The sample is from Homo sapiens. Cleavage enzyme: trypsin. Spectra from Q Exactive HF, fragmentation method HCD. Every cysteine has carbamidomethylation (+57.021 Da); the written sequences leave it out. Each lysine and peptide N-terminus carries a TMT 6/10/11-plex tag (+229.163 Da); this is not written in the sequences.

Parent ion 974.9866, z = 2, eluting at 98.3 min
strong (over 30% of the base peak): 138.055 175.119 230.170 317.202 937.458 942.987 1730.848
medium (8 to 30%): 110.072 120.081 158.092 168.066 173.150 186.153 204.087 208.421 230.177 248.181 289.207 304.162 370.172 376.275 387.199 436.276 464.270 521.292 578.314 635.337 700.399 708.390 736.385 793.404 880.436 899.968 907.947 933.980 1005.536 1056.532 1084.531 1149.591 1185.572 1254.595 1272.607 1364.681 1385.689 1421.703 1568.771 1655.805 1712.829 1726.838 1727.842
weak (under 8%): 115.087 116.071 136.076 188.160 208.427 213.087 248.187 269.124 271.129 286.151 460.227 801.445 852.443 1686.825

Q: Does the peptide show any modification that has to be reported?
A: Yes. To report: oxidation on M15.

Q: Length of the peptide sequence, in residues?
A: 17 residues long.

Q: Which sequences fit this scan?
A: SFGGGTGSGFTSLLM[Oxidation]ER
P(correct): 99%
Could also be: n/a

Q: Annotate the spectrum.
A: imm F at 120.08, y1-NH3 at 158.09, y1 at 175.12, cleaved tag at 230.17, y2-H2O at 286.15, a1 at 289.21, y2 at 304.16, b1 at 317.20, y3-CH4SO at 387.20, a2 at 436.28, b2 at 464.27, b3 at 521.29, b4 at 578.31, b5 at 635.34, y6-CH4SO at 700.40, a6 at 708.39, b6 at 736.39, b7 at 793.40, y7-CH4SO at 801.45, a8 at 852.44, b8 at 880.44, b9 at 937.46, p-CH4SO²⁺ at 942.99, y9-CH4SO at 1005.54, a10 at 1056.53, b10 at 1084.53, y11-CH4SO at 1149.59, b11 at 1185.57, b12-H2O at 1254.60, b12 at 1272.61, y14-CH4SO at 1364.68, b13 at 1385.69, y15-CH4SO at 1421.70, y16-CH4SO at 1568.77